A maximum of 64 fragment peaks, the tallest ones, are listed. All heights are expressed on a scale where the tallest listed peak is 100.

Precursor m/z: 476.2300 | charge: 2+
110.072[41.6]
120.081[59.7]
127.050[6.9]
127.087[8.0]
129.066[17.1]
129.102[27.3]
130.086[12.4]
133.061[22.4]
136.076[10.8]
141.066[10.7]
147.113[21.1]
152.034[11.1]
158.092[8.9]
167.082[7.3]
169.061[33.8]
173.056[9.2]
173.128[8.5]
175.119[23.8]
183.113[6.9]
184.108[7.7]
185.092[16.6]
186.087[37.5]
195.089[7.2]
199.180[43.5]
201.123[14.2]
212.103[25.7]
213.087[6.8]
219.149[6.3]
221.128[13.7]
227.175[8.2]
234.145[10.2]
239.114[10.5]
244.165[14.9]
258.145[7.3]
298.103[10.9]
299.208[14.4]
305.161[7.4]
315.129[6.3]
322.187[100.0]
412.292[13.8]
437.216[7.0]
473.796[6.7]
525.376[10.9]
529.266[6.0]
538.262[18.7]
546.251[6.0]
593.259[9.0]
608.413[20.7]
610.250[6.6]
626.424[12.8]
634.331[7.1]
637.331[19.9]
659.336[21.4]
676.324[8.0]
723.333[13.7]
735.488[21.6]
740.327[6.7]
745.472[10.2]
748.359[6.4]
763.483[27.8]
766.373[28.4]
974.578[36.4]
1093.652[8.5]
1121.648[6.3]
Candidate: GQEVTDFR
Confidence: high, 99%
Chemical formula: C40H62N12O15 | Precursor error: -0.3 ppm | Explained intensity: 35% | From protein: Acetyl-CoA carboxylase isoform X1 (LOC118280471, A0A9R0E1S2) | Position in protein: 1438-1445 | Taxon: Spodoptera frugiperda | Measured neutral mass: 950.445 Da
Fragment ions:
imm. F	120.08
a2	158.09
b2-NH3	169.06
y1	175.12
b2	186.09
b3-NH3	298.10
y2-NH3	305.16
b3	315.13
y2	322.19
y3	437.22
y4	538.26
y5	637.33
y6-H2O	748.36
y6	766.37

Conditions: The study's record names Spodoptera frugiperda and Trichoplusia ni. Experimental condition: strain: Sf21; material: cells; extract: tryptic peptides, high pH reversed-phase prefractionated; method: MaxQuant Andromeda peak list, HCD FTMS. Digestion: trypsin. Peaks come from MaxQuant's processed lists, in which most multiply charged fragments are given as 1+.